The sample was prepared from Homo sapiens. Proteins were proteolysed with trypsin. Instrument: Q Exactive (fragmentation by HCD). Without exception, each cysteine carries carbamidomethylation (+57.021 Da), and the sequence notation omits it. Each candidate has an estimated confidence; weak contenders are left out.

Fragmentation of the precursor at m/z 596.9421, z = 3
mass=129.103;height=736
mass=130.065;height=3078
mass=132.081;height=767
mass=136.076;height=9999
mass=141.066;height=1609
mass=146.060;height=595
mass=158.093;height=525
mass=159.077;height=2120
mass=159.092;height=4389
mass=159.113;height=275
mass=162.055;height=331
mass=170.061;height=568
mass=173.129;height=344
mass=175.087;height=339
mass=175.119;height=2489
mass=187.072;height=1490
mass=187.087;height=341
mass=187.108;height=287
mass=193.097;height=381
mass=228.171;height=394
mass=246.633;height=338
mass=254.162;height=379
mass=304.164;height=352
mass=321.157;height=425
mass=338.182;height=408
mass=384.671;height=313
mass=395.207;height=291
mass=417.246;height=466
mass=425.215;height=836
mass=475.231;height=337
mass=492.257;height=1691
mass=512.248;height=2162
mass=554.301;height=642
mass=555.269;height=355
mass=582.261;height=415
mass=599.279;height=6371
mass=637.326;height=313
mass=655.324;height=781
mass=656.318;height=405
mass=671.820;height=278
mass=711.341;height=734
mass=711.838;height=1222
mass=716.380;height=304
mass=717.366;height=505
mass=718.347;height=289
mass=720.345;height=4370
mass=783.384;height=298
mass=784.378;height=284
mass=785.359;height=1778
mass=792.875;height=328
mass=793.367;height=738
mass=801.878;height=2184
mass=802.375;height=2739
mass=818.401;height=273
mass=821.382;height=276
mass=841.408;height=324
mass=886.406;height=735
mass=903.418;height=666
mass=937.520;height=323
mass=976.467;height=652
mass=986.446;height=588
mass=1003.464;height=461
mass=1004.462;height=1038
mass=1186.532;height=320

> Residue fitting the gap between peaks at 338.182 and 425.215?
Peak-to-peak difference 87.033; matches serine (S), residue mass 87.032.

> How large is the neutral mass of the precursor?
It is 1787.804 Da, since (m/z − 1.00728) × 3 gives that value.

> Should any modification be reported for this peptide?
No modification to report.

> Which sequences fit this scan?
GEYPRWNTWSSSYR [almost certain, 99%]

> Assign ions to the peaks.
136.076	imm(Y)
599.279	y5
159.092	imm(W)
720.345	y11 2+
802.375	y12 2+ isotope
175.119	y1
801.878	y12 2+
512.248	y4
159.077	a2
785.359	y6
187.072	b2
711.838	y11-NH3 2+
1004.462	b8
425.215	y3
793.367	y12-NH3 2+
886.406	y7
711.341	y11-H2O 2+
903.418	b7
976.467	a8
986.446	b8-H2O
158.093	y1-NH3
321.157	y2-NH3
338.182	y2
254.162	int(PR)
792.875	y12-H2O 2+
841.408	int(PRWNTW)
1186.532	y9
384.671	y6-NH3 2+
671.820	y10 2+

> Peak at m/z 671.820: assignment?
m/z 671.820 represents y10 2+, namely the last 10 residues (RWNTWSSSYR), charge 2+.

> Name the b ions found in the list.
b2, b7 and b8.

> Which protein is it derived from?
Beta-crystallin B1 (CRYBB1, P53674), residues 119 to 132.